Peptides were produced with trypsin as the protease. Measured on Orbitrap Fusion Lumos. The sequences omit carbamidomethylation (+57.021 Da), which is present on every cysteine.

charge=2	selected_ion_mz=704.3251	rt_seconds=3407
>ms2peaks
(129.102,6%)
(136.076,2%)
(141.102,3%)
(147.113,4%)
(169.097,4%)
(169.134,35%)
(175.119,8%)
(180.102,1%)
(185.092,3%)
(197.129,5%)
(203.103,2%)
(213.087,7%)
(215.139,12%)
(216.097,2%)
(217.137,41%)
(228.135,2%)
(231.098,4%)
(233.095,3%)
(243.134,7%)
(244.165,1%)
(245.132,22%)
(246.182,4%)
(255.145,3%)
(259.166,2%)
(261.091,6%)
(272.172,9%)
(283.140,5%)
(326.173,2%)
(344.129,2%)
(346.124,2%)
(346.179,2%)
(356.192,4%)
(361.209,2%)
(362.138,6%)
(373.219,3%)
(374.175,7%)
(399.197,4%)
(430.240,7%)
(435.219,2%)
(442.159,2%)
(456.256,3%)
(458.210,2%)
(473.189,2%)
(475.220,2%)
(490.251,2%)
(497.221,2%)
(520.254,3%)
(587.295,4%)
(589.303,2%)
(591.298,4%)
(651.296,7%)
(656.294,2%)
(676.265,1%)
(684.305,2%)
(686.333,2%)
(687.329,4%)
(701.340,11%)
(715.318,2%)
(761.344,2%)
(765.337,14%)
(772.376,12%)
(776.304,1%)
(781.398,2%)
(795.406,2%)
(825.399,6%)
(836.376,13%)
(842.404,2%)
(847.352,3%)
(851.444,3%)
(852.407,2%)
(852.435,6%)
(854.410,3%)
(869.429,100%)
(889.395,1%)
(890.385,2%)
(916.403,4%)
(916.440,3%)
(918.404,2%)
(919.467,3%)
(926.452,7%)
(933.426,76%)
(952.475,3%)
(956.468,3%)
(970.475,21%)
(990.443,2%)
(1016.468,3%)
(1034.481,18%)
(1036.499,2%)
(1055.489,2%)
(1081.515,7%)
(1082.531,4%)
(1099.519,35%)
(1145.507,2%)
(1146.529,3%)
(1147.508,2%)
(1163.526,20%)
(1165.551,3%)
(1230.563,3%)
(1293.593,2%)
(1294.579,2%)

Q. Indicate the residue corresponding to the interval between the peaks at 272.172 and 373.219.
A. gap=101.047; residue=threonine (T); residue mass=101.048

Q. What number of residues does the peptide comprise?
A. Peptide length = 12 residues.

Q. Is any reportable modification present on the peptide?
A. Yes. What should be reported: oxidation on M9.

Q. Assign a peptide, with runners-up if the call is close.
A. LMETPANMM[Oxidation]TPR (confidence 95%); or LMETPANM[Oxidation]MTPR (confidence 5%)
The site of the modification is ambiguous.

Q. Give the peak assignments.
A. 175.119 = y1; 217.137 = a2; 245.132 = b2; 255.145 = y2-NH3; 272.172 = y2; 283.140 = internal PAN; 344.129 = internal MET-H2O; 346.179 = a3; 356.192 = y3-NH3; 362.138 = internal MET; 373.219 = y3; 374.175 = b3; 456.256 = y4-CH4SO; 458.210 = y8-H2O^2; 475.220 = b4; 520.254 = y4; 587.295 = y5-CH4SO; 651.296 = y5; 701.340 = y6-CH4SO; 765.337 = y6; 772.376 = y7-CH4SO; 836.376 = y7; 869.429 = y8-CH4SO; 916.403 = y8-NH3; 933.426 = y8; 970.475 = y9-CH4SO; 1016.468 = y9-H2O; 1034.481 = y9; 1099.519 = y10-CH4SO; 1145.507 = y10-H2O; 1163.526 = y10; 1230.563 = y11-CH4SO

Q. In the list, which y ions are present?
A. y1, y2, y3, y4, y5, y6, y7, y8, y9 and y10.

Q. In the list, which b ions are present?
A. b2, b3 and b4.

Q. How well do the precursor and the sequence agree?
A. The theoretical value, m/z 704.3251, yields a relative error of 0.0 ppm.

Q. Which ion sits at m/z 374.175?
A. The ion observed at m/z 374.175 is b3. It represents the first 3 residues (LME), charge 1+.